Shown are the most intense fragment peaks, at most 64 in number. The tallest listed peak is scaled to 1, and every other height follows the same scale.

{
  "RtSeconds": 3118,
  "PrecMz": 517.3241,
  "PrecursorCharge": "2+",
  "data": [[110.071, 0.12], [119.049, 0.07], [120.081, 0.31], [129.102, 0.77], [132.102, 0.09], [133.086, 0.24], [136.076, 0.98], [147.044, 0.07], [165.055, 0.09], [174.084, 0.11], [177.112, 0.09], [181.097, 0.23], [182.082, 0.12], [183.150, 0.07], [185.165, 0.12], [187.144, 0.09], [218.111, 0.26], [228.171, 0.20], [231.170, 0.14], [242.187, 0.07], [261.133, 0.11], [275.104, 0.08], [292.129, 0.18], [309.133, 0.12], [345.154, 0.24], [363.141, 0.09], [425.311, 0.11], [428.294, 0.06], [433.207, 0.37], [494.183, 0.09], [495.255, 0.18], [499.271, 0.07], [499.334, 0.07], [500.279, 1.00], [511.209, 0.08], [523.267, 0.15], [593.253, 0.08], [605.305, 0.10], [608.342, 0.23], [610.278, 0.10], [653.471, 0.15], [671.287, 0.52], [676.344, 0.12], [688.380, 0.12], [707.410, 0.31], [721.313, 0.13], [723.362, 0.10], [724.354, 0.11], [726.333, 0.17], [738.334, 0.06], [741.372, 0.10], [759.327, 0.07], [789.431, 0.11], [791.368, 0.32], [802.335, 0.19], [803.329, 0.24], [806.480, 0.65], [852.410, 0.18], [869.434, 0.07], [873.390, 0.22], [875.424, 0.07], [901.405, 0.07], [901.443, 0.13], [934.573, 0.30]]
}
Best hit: VKVVIKSNF
Estimated confidence: almost certain, 99%
Next best: none
Modified residues: none; Chemical formula: C49H84N12O12; Calculated mass: 1032.6332 Da; Error: +0.5 ppm; Share of listed intensity explained: 18%; Cleavages seen: 5 of 8; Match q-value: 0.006; Source protein: AP-2 complex subunit mu (AP2M1, Q96CW1); Position in protein: 303-311; Species: Homo sapiens; Measured neutral mass: 1032.634 Da
Fragment annotation: 120.081 immonium F, 228.171 b2+, 495.255 y4+, 608.342 y5+, 707.410 y6+, 806.480 y7+, 934.573 y8+
Likely co-fragmented peptide: YQQNHMVL [z=2] - 132.102 y1+, 231.170 y2+, 292.129 b2+, 499.271 y4+, 671.287 b5+, 741.372 y6+, 802.335 b6+, 869.434 y7+, 901.405 b7+

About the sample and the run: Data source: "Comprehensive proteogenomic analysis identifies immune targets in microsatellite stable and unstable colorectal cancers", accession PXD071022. The sample derives from Homo sapiens. Recorded for this sample: material: primary tumor tissue (colon); clinical group: colorectal adenocarcinoma; extract: HLA class I peptides (W6/32 immunoprecipitation). No protease step here; the peptides were measured undigested. The data come from Orbitrap Ascend.